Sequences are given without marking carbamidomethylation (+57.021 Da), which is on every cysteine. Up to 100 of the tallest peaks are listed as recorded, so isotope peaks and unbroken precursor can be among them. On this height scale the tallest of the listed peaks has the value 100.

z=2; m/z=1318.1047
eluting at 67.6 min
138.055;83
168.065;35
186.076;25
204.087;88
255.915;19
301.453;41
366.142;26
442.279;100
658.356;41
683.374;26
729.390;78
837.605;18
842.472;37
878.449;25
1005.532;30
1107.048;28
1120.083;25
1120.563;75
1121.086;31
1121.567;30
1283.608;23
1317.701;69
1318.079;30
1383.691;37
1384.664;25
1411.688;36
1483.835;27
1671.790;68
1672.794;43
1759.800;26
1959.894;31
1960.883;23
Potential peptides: {"LM[+15.9949]DSVNGGSSPYQYDYIASEPLGR": "high, 90%"}
Mass error: +1.5 ppm | Explained intensity: 47% | Organism: Danio rerio | Measured neutral mass: 2634.195 Da | Order not shown by the fragments: L1-N6, G7-S10, P11-Y12, S19-E20, P21-R24
Peaks accounted for:
  442.279 y4
  658.356 y6 +SE
  729.390 y7 +A
  842.472 y8 +I
  1005.532 y9 +Y
  1120.563 y10 +D
  1283.608 y11 +Y
  1411.688 y12 +Q
  1671.790 y14 +PY
  1959.894 y18
  1121.567 y10 iso1
  1672.794 y14 iso1
  1960.883 y18 iso1

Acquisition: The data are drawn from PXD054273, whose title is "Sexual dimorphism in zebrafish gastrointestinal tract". The sample originates from Danio rerio. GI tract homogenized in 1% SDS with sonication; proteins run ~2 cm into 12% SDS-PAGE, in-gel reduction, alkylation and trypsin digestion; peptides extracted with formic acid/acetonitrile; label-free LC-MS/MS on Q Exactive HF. Sample details: material: gastrointestinal tract. Proteolytic enzyme: trypsin. The instrument in this experiment was Q Exactive HF; ions were fragmented by HCD.